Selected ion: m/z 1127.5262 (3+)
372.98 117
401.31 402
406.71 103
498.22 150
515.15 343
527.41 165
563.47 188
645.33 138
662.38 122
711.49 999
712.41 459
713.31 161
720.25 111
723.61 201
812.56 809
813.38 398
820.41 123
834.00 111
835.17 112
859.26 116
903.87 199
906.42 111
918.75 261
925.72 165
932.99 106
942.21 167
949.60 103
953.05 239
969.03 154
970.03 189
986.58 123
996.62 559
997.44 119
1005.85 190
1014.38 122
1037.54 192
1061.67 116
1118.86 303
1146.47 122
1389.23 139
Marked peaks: y3 (401.31) | y6 (711.49) | y7 (812.56) | y7^2 (406.71) | y8 (925.72) | y9 (996.62) | b5 (563.47) | b6 (662.38) | b9 (1037.54) | b6-NH3 (645.33) | y6 M+1 (712.41) | y7 M+1 (813.38) | y9 M+1 (997.44)
Proposed sequence: LSSQFVFNNPNQTSAC(cam)GC(cam)GESVAITPVNPER
Est. probability: 0.90
Modified residues: carbamidomethylation on C16 and carbamidomethylation on C18 | Share of listed intensity explained: 52% | Precursor neutral mass: 3379.557 Da | Order not fixed by the main ion series: L1-F5, F7-N9, P10-V22, P26-N28, P29-R31

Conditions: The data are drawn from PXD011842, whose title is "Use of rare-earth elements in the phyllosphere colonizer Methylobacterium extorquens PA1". The sample is from Methylorubrum extorquens PA1. Sample conditions: strain: PA1; material: bacterial cells. Peptides were produced with trypsin as the protease. Run on Orbitrap Fusion, fragmented with HCD. Fragment m/z values are accurate only to about 0.5.